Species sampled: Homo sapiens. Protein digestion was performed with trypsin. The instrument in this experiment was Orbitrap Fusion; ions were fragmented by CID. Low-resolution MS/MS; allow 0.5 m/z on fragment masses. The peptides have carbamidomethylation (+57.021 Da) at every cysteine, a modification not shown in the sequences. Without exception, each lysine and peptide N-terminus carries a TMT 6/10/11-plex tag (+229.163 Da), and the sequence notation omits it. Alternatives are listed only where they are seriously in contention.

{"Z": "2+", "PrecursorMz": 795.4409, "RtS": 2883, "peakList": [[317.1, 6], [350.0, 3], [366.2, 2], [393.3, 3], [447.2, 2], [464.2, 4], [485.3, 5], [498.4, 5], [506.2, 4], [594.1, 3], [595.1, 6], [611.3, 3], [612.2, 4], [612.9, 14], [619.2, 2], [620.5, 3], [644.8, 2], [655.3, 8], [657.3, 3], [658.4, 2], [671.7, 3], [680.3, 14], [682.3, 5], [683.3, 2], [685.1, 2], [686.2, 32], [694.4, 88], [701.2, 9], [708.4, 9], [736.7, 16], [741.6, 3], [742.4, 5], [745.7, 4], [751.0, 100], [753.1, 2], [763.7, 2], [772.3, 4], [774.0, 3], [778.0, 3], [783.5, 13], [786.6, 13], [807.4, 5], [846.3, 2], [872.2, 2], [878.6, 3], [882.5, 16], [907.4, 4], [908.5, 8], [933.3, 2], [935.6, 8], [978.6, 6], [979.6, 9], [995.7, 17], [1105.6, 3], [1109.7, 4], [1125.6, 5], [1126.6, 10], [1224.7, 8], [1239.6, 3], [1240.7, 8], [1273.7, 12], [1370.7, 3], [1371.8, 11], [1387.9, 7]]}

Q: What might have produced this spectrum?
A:
#1 SPAGLQVLNDYLA [99%]

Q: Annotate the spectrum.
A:
| m/z | ion |
|---|---|
| 317.1 | b_1 |
| 366.2 | y_3 |
| 485.3 | b_3 |
| 595.1 | y_5 |
| 655.3 | b_5 |
| 708.4 | y_6 |
| 783.5 | b_6 |
| 786.6 | prec-H2O²⁺ |
| 807.4 | y_7 |
| 882.5 | b_7 |
| 935.6 | y_8 |
| 978.6 | b_8-NH3 |
| 995.7 | b_8 |
| 1105.6 | y_10 |
| 1109.7 | b_9 |
| 1224.7 | b_10 |
| 1273.7 | y_12 |
| 1370.7 | b_11-NH3 |
| 1387.9 | b_11 |